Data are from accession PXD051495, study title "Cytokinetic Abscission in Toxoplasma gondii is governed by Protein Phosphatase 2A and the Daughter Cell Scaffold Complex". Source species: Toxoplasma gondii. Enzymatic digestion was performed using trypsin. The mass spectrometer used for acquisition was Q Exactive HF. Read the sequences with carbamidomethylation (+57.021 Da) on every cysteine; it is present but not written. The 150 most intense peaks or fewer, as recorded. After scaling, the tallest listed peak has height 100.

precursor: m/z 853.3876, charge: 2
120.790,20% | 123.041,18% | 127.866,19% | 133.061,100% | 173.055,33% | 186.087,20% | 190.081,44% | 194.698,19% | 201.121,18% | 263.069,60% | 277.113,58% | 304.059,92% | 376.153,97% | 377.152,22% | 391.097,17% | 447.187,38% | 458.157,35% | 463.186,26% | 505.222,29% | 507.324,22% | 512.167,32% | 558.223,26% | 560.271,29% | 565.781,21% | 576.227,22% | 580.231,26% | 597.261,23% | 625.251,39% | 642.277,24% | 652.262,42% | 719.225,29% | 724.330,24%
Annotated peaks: 133.061 y1, 190.081 y2, 277.113 y3, 505.222 y5, 652.262 y6, 186.087 b2, 642.277 b6, 173.055 y2-NH3, 512.167 b5-NH3, 625.251 b6-NH3, 724.330 b7-NH3, 201.121 int(LS), 263.069 int(M(ox)D), 376.153 int(IM(ox)D), 447.187 int(AIM(ox)D), 463.186 int(M(ox)DLS), 377.152 int(IM(ox)D) 13C
Call: ANNNDIVEAIM(ox)DLSGN (90%)
Error: -1.1 ppm | Matched intensity: 63% | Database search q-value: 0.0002 | Protein: NAC domain-containing protein (TGME49_205558, A0A125YY47) | Residues: 174-189 | Organism: Toxoplasma gondii | Neutral mass: 1704.761 Da | Order taken from the database: A1-N2, N3-I6, V7-I10, D12-L13